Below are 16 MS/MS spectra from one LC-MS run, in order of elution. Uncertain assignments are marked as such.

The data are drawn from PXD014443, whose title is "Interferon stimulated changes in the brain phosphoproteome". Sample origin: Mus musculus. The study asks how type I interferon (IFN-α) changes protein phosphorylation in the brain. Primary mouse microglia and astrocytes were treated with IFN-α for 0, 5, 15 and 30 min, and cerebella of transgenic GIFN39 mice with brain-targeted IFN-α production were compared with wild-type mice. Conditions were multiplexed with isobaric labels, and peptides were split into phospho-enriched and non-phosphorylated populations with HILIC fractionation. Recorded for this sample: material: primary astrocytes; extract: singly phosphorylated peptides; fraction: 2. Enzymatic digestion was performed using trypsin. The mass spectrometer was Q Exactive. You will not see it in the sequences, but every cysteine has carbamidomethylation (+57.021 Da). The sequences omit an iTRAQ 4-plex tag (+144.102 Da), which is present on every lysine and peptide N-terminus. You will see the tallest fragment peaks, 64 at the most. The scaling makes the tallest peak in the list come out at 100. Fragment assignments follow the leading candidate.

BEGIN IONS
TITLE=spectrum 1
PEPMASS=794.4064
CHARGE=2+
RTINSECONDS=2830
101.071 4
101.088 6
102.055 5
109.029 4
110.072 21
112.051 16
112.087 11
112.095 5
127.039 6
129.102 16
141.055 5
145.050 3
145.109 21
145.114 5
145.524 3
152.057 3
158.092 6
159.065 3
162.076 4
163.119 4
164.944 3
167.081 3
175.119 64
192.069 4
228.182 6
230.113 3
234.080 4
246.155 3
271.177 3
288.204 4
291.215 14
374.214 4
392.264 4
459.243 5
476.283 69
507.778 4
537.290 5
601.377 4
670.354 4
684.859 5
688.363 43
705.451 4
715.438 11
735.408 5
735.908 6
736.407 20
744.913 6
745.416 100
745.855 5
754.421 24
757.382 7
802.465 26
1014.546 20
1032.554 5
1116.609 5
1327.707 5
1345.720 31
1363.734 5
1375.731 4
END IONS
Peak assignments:
y1 +R 175.119
y2 +L 288.204
y4 +ST 476.283
y6 +PD 688.363
b1 +T 246.155
b2 +Q 374.214
y1-NH3 158.092
y2-NH3 271.177
y6-H2O 670.354
y7-H3PO4 757.382
y9-H3PO4 1116.609
b4-H2O 715.438
b5-H3PO4 802.465
b7-H3PO4 1014.546
b7-H3PO4 2+ 507.778
p-H3PO4 2+ 745.416
imm. Q 101.071
imm. R-NH3 112.087
whole tag 145.109
Best match: TQSKS[Phospho]PDSTLR (98%)

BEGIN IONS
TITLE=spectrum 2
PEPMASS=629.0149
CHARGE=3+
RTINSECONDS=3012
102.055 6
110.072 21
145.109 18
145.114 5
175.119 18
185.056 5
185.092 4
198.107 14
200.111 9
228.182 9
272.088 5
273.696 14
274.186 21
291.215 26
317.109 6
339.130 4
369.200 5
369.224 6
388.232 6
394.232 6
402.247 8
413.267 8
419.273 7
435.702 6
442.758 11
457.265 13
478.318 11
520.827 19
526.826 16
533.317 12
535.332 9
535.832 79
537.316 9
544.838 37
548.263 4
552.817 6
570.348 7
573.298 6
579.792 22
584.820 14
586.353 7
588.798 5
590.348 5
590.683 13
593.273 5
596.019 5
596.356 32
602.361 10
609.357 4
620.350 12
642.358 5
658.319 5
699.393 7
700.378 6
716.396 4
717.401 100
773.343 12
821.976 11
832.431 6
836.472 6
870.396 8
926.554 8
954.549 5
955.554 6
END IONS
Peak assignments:
y1 +K 291.215
y2 +Q 419.273
y3 +N 533.317
y4 +S 620.350
y5 +P 717.401
y6 +D 832.431
y7 2+ +K 552.817
y8 2+ +I 609.357
b7 2+ 584.820
y1-NH3 274.186
y2-NH3 402.247
y5-H2O 699.393
y5-NH3 700.378
b3-H3PO4 457.265
b4-H3PO4 570.348
b6-H3PO4 2+ 478.318
b7-H3PO4 2+ 535.832
p-H3PO4 3+ 596.356
internal-PS 185.092
internal-KD 388.232
whole tag 145.109
Best match: RS[Phospho]SIIKDPSNQK (50%) / RSS[Phospho]IIKDPSNQK (45%)
The doubt is over which residue is modified.

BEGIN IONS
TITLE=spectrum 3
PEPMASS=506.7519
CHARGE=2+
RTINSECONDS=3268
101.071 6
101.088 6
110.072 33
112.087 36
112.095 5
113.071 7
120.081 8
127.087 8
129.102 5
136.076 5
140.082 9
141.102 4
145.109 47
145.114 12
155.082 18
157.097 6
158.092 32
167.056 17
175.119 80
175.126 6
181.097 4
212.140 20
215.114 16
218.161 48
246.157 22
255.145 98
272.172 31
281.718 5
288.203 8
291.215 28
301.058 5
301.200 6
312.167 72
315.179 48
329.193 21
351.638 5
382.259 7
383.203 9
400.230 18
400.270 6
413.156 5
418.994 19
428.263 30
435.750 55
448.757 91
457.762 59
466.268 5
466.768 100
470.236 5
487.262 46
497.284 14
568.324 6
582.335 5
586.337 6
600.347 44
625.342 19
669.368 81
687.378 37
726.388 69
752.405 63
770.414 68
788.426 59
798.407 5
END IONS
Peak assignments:
y1 +R 175.119
y2 +P 272.172
y3 +G 329.193
y4 +A 400.230
y5 +S 487.262
y6 +L 600.347
b1 +T 246.157
b2 +S[Phospho] 413.156
y1-NH3 158.092
y2-NH3 255.145
y3-NH3 312.167
y4-NH3 383.203
y5-NH3 470.236
y6-H2O 582.335
y7-H3PO4 669.368
b2-H3PO4 315.179
b3-H3PO4 428.263
b5-H3PO4 586.337
a1 218.161
p-H3PO4 2+ 457.762
internal-GP-CO 127.087
internal-GP 155.082
imm. R-NH3 112.087
whole tag 145.109
Best match: TS[Phospho]LSAGPR (95%)

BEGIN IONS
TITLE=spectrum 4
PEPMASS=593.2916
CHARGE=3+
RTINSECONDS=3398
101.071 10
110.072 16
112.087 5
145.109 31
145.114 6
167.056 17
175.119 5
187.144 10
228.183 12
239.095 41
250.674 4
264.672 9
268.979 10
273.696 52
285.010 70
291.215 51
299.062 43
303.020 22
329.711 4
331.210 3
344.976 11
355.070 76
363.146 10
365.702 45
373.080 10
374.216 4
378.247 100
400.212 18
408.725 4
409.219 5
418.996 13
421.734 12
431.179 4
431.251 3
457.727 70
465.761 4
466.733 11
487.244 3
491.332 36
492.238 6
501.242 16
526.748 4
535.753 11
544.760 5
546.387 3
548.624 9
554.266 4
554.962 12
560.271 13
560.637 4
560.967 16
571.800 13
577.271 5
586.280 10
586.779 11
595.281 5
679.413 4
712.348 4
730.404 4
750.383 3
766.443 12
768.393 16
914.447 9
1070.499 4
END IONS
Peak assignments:
y1 +K 291.215
y2 +S 378.247
y3 +L 491.332
y5 +ST 679.413
y6 +S 766.443
b3 2+ +LNR 264.672
b5 +SD 730.404
b5 2+ 365.702
b6-H3PO4 2+ 400.212
b7-H3PO4 914.447
b7-H3PO4 2+ 457.727
b8-H3PO4 2+ 501.242
b9-H3PO4 2+ 544.760
b10-H3PO4 2+ 595.281
p-H3PO4 3+ 560.637
imm. R-NH3 112.087
whole tag 145.109
Best match: LNRSDS[Phospho]DSSTLSK (98%)

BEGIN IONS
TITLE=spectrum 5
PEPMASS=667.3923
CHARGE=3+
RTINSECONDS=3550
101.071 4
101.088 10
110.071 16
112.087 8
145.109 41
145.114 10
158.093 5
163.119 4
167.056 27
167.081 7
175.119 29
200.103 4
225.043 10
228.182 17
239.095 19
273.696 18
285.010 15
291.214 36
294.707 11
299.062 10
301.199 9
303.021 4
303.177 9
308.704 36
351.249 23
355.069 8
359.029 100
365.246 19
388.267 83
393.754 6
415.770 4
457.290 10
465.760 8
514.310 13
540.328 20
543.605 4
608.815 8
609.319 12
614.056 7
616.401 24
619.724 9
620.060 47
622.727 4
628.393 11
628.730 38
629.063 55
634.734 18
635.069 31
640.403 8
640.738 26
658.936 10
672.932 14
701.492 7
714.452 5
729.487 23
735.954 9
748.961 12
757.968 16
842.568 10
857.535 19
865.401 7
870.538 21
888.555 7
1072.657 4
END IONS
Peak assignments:
y1 +K 291.214
y2 +P 388.267
b3 +KAQ 616.401
b3 2+ 308.704
b4 +I 729.487
b4 2+ 365.246
b5 +I 842.568
b7 +TE 1072.657
b8 2+ +K 672.932
y3-H3PO4 457.290
y5-H3PO4 2+ 415.770
b9-H2O 2+ 714.452
b10-H3PO4 2+ 757.968
a4 701.492
p-H3PO4 3+ 634.734
imm. Q 101.071
whole tag 145.109
p-H3PO4 3+ isotope 635.069
Best match: KAQIITEKTS[Phospho]PK (80%) / KAQIITEKT[Phospho]SPK (20%)
The doubt is over which residue is modified.

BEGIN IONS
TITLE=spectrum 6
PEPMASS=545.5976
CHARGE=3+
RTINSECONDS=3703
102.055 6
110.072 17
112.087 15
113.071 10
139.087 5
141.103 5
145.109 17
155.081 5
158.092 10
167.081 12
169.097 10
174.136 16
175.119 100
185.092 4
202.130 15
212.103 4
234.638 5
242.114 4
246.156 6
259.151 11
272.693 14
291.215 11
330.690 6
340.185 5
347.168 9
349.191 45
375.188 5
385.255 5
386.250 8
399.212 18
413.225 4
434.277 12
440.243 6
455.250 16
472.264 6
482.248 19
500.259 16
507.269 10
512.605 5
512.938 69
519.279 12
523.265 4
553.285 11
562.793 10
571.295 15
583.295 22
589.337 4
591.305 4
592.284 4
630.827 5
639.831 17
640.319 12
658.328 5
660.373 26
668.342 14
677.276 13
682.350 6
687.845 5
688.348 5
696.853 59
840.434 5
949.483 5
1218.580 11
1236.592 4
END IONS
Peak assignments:
y1 +R 175.119
y3 +GD 347.168
y6 2+ +PPR 349.191
b1 +G 202.130
b2 +G 259.151
b4 +PG 413.225
b5 +S 500.259
b6 +A 571.295
b7 +S 658.328
y1-NH3 158.092
y5-NH3 583.295
y6-H2O 2+ 340.185
y8-H3PO4 2+ 440.243
y10-H3PO4 2+ 519.279
y11-H3PO4 2+ 562.793
y12-H3PO4 2+ 591.305
y13-H3PO4 2+ 639.831
y14-H3PO4 2+ 668.342
b5-H2O 482.248
b6-H2O 553.285
b7-H2O 640.319
b9-H3PO4 840.434
a1 174.136
a5 472.264
p-H3PO4 3+ 512.938
internal-GP 155.081
internal-GPG 212.103
internal-PGS 242.114
internal-PPRGD 523.265
imm. R-NH3 112.087
whole tag 145.109
Best match: GGPGSASLS[Phospho]PPRGDR (99%)
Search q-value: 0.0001

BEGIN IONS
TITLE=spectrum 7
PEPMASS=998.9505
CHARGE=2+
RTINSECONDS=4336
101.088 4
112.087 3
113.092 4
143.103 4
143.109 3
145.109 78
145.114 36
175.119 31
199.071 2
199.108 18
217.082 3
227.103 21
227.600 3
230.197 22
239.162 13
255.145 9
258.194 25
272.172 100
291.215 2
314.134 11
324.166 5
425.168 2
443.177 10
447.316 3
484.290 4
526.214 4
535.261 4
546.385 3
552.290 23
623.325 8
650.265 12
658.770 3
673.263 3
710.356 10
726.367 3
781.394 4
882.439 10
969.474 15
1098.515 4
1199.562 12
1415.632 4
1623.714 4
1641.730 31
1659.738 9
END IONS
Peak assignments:
y1 +R 175.119
y2 +P 272.172
y5 +PNS[Phospho] 650.265
b1 +I 258.194
b3 +PE 484.290
y2-NH3 255.145
y5-H3PO4 552.290
y6-H3PO4 623.325
y7-H3PO4 710.356
y8-H3PO4 781.394
y9-H3PO4 882.439
y10-H3PO4 969.474
y11-H3PO4 1098.515
y12-H3PO4 1199.562
y14-H3PO4 1415.632
y16-H3PO4 1641.730
a1 230.197
internal-ES-H2O 199.071
internal-PE-CO 199.108
internal-ES 217.082
internal-PE 227.103
internal-PES 314.134
internal-PESE 443.177
imm. R-NH3 112.087
whole tag 145.109
Best match: IPESETESTASAPNS[Phospho]PR (99%)
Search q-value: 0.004

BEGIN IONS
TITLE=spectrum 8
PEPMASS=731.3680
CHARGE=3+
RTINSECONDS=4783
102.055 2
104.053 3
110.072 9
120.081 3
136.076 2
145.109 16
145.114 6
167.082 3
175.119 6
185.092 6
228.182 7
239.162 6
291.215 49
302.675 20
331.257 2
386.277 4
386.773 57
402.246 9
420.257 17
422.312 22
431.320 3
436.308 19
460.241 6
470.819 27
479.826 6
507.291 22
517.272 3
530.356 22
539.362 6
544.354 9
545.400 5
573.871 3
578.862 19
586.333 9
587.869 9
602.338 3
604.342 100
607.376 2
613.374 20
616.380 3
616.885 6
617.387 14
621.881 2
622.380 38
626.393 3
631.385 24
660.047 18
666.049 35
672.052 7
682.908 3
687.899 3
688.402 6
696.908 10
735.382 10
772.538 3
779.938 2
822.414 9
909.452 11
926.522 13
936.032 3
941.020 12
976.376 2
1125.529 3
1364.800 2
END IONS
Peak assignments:
y1 +K 291.215
y2 +E 420.257
y3 +S 507.291
y4 +P 604.342
y4 2+ 302.675
y5 +M 735.382
y6 +S 822.414
y2-H2O 402.246
y4-H2O 586.333
y9-H3PO4 1125.529
b3-H3PO4 772.538
b3-H3PO4 2+ 386.773
b4-H3PO4 2+ 436.308
b5-H3PO4 2+ 479.826
internal-PS-H2O 167.082
internal-PS 185.092
imm. E 102.055
imm. M 104.053
imm. F 120.081
whole tag 145.109
Best match: KKT[Phospho]VSFS[Phospho]SMPSEK (80%) / KKT[Phospho]VS[Phospho]FSSMPSEK (15%)
The doubt is over which residue is modified.

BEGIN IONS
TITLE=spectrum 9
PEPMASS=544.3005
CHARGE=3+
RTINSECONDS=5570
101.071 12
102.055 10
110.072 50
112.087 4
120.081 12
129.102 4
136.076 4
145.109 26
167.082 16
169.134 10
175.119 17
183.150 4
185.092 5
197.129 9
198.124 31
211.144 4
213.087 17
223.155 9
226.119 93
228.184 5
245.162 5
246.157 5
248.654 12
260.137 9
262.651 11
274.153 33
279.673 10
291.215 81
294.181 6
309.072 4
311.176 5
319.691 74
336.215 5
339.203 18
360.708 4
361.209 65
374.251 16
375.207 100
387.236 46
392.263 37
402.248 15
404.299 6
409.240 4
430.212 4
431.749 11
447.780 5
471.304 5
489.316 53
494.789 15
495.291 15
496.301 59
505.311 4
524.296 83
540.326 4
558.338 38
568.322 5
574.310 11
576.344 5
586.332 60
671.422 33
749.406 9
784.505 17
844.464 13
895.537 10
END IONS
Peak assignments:
y1 +K 291.215
y2 +T 392.263
y3 +P 489.316
y3 2+ 245.162
b1 +E 274.153
b2 +L 387.236
b3 +H 524.296
b3 2+ 262.651
b4 2+ +P 311.176
b5 +Q 749.406
b5 2+ 375.207
b6 2+ +L 431.749
y2-H2O 374.251
y3-H2O 471.304
y4-H3PO4 558.338
y4-H3PO4 2+ 279.673
y5-H3PO4 671.422
y5-H3PO4 2+ 336.215
y6-H3PO4 784.505
y8-H3PO4 2+ 505.311
a1 246.157
a3 496.301
internal-PQ-CO 198.124
internal-PQ 226.119
internal-PQL 339.203
imm. Q 101.071
imm. E 102.055
imm. H 110.072
whole tag 145.109
Best match: ELHPQLLS[Phospho]PTK (99%)
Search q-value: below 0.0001

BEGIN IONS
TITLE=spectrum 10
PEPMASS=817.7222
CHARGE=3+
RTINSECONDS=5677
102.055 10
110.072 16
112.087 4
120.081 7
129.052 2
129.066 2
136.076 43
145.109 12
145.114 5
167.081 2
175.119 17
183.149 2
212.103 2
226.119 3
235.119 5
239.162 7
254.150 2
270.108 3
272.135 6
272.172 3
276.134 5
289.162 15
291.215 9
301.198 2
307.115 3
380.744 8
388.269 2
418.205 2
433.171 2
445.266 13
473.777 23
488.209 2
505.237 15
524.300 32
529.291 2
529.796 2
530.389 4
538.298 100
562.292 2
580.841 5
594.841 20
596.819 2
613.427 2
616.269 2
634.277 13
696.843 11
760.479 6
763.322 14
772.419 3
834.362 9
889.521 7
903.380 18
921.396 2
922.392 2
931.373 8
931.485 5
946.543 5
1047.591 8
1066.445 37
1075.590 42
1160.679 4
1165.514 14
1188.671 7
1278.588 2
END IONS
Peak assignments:
y1 +R 175.119
y2 +N 289.162
y3 +E 418.205
y4 +S 505.237
y5 +E 634.277
y6 +E 763.322
y7 +A 834.362
b2 +LK 530.389
b4 +TE 760.479
b4 2+ 380.744
b5 +E 889.521
b5 2+ 445.266
b6 +G 946.543
b6 2+ 473.777
b7 +E 1075.590
b7 2+ 538.298
b8 +I 1188.671
b8 2+ 594.841
y2-NH3 272.135
y4-NH3 488.209
y5-H2O 616.269
y8-H3PO4 903.380
y9-H3PO4 1066.445
y10-H3PO4 1165.514
y11-H3PO4 1278.588
b3-H2O 613.427
b7-H2O 2+ 529.291
a7 1047.591
a8 1160.679
imm. E 102.055
imm. R-NH3 112.087
imm. Y 136.076
whole tag 145.109
b7-H2O 2+ isotope 529.796
Best match: LKTEEGEIVYS[Phospho]AEESENR (99%)

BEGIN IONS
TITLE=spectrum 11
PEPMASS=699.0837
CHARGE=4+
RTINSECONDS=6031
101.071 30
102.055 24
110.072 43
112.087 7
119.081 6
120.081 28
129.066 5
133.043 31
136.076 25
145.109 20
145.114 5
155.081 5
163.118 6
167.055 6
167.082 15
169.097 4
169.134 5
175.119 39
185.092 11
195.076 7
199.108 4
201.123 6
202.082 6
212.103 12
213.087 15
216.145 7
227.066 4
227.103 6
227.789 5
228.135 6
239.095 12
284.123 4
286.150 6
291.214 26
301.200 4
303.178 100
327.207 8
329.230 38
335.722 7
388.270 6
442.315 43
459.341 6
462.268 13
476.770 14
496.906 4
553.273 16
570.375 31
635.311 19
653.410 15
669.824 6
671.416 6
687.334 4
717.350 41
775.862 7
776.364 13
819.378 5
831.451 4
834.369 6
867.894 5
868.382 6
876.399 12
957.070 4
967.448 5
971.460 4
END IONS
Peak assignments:
y1 +R 175.119
y2 +Q 303.178
y6 717.350
y11 2+ 635.311
b1 +A 216.145
b2 +L 329.230
b3 +I 442.315
b4 +Q 570.375
b5 +T 671.416
b6 +C 831.451
y2-NH3 286.150
y12-H3PO4 2+ 669.824
y14-H3PO4 2+ 775.862
y15-H3PO4 2+ 819.378
y16-H3PO4 2+ 876.399
b5-H2O 653.410
internal-SP-H2O 167.082
internal-SP 185.092
internal-PT 199.108
internal-NS 202.082
internal-PD 213.087
internal-LN 228.135
internal-PPRSD 553.273
imm. Q 101.071
imm. R-NH3 112.087
imm. C(cam) 133.043
whole tag 145.109
Best match: ALIQTCLNSPDS[Phospho]PPRSDPTTDQR (95%)

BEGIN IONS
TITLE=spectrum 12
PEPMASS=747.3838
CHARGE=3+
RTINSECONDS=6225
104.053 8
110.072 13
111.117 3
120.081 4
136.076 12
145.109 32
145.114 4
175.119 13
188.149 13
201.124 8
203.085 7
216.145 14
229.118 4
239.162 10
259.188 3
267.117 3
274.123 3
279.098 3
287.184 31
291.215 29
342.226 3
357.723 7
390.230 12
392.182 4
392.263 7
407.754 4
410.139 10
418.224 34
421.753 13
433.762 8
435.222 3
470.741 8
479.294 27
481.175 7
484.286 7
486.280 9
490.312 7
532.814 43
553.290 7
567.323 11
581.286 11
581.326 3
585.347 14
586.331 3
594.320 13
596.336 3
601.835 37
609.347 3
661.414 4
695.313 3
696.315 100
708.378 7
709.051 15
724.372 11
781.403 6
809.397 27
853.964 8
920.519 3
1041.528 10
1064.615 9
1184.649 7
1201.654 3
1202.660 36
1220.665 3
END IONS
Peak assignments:
y1 +K 291.215
y2 +T 392.263
y3 +S 479.294
y4 +D 594.320
y5 2+ +K 433.762
y6 2+ +T 484.286
y7 +P 1064.615
y7 2+ 532.814
b1 +A 216.145
b2 +A 287.184
b3 +M 418.224
b4 +Y 581.286
b5 +D 696.315
b6 +I 809.397
y8-H3PO4 2+ 567.323
y9-H3PO4 1220.665
a1 188.149
a2 259.188
a3 390.230
a4 553.290
a6 781.403
internal-IS 201.124
internal-AM 203.085
internal-DI 229.118
internal-YD 279.098
internal-YDI 392.182
internal-MYD 410.139
internal-AMYD 481.175
internal-PTKD 586.331
imm. M 104.053
imm. Y 136.076
whole tag 145.109
Best match: AAMYDIISS[Phospho]PTKDSTK (95%)

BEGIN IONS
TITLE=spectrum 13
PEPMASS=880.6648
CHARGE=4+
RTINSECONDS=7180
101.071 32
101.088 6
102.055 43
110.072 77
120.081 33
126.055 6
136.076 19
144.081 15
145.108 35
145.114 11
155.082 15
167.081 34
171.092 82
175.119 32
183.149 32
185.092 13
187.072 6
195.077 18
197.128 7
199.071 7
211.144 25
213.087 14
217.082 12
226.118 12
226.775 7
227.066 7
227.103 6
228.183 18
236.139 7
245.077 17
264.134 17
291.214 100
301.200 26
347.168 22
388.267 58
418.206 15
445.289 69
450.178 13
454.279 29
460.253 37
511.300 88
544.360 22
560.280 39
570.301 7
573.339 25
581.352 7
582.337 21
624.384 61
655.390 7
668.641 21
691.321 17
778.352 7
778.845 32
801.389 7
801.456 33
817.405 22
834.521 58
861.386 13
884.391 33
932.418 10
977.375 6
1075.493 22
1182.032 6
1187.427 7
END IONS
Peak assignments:
y1 +K 291.214
y2 +Y 454.279
y3 +G 511.300
y4 +L 624.384
y6 +PL 834.521
y9 2+ +SNQ 582.337
b4 560.280
b5 +M 691.321
b6 +S 778.352
b7-H3PO4 861.386
internal-PGA 226.118
internal-PKPN 581.352
imm. Q 101.071
imm. E 102.055
imm. Y 136.076
whole tag 145.108
Best match: TQGEMST[Phospho]ACPKPNPS[Phospho]PPGASNQPLLGYK (60%) / TQGEMST[Phospho]ACPKPNPSPPGAS[Phospho]NQPLLGYK (10%) / TQGEMSTACPKPNPS[Phospho]PPGAS[Phospho]NQPLLGYK (10%) / TQGEMS[Phospho]TACPKPNPS[Phospho]PPGASNQPLLGYK (5%)
The doubt is over which residue is modified.

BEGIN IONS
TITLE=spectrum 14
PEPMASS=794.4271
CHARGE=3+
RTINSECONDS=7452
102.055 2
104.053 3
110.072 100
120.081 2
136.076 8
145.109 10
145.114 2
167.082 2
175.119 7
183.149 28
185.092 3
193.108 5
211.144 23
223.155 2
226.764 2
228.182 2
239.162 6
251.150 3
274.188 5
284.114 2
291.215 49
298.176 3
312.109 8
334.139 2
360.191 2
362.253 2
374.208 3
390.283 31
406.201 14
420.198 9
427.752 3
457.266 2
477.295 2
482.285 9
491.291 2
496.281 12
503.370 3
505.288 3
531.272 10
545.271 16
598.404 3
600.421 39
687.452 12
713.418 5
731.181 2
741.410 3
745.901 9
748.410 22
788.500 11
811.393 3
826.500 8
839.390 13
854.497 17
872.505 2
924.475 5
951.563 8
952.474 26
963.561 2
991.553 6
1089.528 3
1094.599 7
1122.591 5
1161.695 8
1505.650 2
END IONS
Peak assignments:
y1 +K 291.215
y2 +V 390.283
y3 +I 503.370
y4 +P 600.421
y5 +S 687.452
y6 +T 788.500
y7 +Y 951.563
y9 +PL 1161.695
b6 839.390
b6 2+ 420.198
b7 +L 952.474
b8 +H 1089.528
b8 2+ 545.271
y1-NH3 274.188
b3-H3PO4 457.266
b6-H3PO4 741.410
b7-H3PO4 854.497
b7-H3PO4 2+ 427.752
b8-H3PO4 991.553
b8-H3PO4 2+ 496.281
b9-H3PO4 1122.591
a6 811.393
a7 924.475
internal-SP-H2O 167.082
internal-PL-CO 183.149
internal-SP 185.092
internal-PL 211.144
internal-LH-CO 223.155
internal-LH 251.150
internal-SPI 298.176
internal-PLY 374.208
imm. M 104.053
imm. H 110.072
imm. Y 136.076
whole tag 145.109
Best match: RSS[Phospho]QGVLHMPLYTSPIVK (50%) / RS[Phospho]SQGVLHMPLYTSPIVK (50%)
The doubt is over which residue is modified.

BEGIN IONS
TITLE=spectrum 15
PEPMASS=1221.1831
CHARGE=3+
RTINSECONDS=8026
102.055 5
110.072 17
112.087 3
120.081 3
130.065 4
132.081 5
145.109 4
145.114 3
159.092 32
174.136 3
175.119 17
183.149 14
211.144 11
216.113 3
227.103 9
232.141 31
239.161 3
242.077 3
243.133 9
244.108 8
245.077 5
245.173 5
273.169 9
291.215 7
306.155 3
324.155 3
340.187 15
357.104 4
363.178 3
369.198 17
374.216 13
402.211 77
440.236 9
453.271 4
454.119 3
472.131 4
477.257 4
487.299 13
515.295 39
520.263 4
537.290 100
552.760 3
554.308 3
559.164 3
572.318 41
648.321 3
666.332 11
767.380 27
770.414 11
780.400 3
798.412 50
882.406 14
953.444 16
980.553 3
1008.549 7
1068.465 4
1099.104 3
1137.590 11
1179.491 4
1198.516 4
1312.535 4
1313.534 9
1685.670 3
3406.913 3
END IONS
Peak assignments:
y1 +R 175.119
y2 +G 232.141
y3 +H 369.198
y4 +A 440.236
y5 +P 537.290
y6 +E 666.332
y7 +T 767.380
y8 +D 882.406
y9 +A 953.444
y10 +D 1068.465
y12 +DE 1312.535
b2 +GA 273.169
b3 +E 402.211
b4 +L 515.295
b5 +G 572.318
b7 +PE 798.412
b9 +PL 1008.549
b10 +E 1137.590
y5-NH3 520.263
y6-H2O 648.321
b5-H2O 554.308
b7-H2O 780.400
a1 174.136
a2 245.173
a3 374.216
a4 487.299
a7 770.414
a9 980.553
internal-PL-CO 183.149
internal-PL 211.144
internal-GW-CO 216.113
internal-PE 227.103
internal-EL 243.133
internal-GW 244.108
internal-ED 245.077
internal-PAH 306.155
internal-PEP 324.155
internal-EPL 340.187
internal-PAHG 363.178
internal-PLEL 453.271
imm. E 102.055
imm. H 110.072
imm. R-NH3 112.087
imm. W 159.092
whole tag 145.109
Best match: GAELGPEPLELS[Phospho]DSGDDAGWEDEDADTEPAHGR (60%) / GAELGPEPLELSDS[Phospho]GDDAGWEDEDADTEPAHGR (40%)
The doubt is over which residue is modified.

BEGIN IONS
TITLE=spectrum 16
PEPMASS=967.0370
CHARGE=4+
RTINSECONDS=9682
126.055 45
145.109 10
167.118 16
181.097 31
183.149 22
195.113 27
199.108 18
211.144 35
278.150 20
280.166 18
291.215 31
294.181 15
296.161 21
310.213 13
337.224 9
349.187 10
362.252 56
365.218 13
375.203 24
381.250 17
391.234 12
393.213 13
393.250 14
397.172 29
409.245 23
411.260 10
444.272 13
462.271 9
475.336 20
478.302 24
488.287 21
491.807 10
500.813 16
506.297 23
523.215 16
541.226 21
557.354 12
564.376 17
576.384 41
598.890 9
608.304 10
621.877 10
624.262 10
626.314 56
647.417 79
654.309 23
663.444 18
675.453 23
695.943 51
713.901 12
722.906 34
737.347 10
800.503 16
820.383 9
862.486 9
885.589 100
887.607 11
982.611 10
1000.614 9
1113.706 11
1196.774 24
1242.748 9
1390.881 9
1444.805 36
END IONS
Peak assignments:
y1 +K 291.215
y2 +A 362.252
y3 +I 475.336
y4 +T 576.384
y5 +V 675.453
y7 +PL 885.589
y10 +PTI 1196.774
y10 2+ 598.890
y11 2+ +P 647.417
y12 +P 1390.881
y12 2+ 695.943
b2 +FK 564.376
b3 +V 663.444
b4 +H 800.503
b5 2+ +S 444.272
b6 +I 1000.614
b6 2+ 500.813
b7 +I 1113.706
b7 2+ 557.354
b8 +E 1242.748
b8 2+ 621.877
b10 +SD 1444.805
b10 2+ 722.906
b6-H2O 982.611
b6-H2O 2+ 491.807
b10-H2O 2+ 713.901
b13-H3PO4 2+ 862.486
internal-PP-CO 167.118
internal-PT-H2O 181.097
internal-IP-CO 183.149
internal-PP 195.113
internal-PT 199.108
internal-IP 211.144
internal-PPT-H2O 278.150
internal-PPT 296.161
internal-PLV 310.213
internal-GIPP 365.218
internal-PPPT 393.213
internal-PPSD 397.172
internal-PPTI 409.245
internal-PLVT 411.260
internal-PPPTI 506.297
internal-PPSDSG 541.226
whole tag 145.109
Best match: FKVHSIIESDPVT[Phospho]PPSDSGIPPPTIPLVTIAK (90%)
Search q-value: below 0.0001